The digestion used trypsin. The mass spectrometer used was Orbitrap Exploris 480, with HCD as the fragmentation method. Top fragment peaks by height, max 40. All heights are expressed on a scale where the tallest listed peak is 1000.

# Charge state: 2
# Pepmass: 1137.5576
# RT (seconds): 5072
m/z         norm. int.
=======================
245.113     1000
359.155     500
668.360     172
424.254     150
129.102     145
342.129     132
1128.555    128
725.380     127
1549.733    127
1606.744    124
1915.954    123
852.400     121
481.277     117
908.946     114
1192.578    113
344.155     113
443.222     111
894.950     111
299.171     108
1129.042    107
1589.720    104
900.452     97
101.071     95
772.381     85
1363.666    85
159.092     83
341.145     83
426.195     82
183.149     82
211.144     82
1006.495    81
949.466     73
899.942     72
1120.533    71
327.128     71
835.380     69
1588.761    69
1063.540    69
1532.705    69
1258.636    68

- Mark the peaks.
  y2 245.113
y3 359.155
y6 668.360
int(PLVN) 424.254
y3-17 342.129
prec-18^2+ 1128.555
y7 725.380
b13 1549.733
b14 1606.744
b17 1915.954
b15^2+ 852.400
b16^2+ 908.946
b10 1192.578
b3 344.155
b4 443.222
prec-17^2+ 1129.042
b14-17 1589.720
a1 101.071
b7 772.381
immonium W 159.092
y3-18 341.145
b4-17 426.195
int(PL-28) 183.149
int(PL) 211.144
b18-18^2+ 1006.495
b17-18^2+ 949.466
b16-18^2+ 899.942
b3-17 327.128
b9 1063.540
b13-17 1532.705

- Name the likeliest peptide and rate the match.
  1) QSQVSELKYEGNWGPLVNPE: 99%

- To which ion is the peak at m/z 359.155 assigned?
  Peak m/z 359.155 -> y3: the last 3 residues (NPE), charge 1+.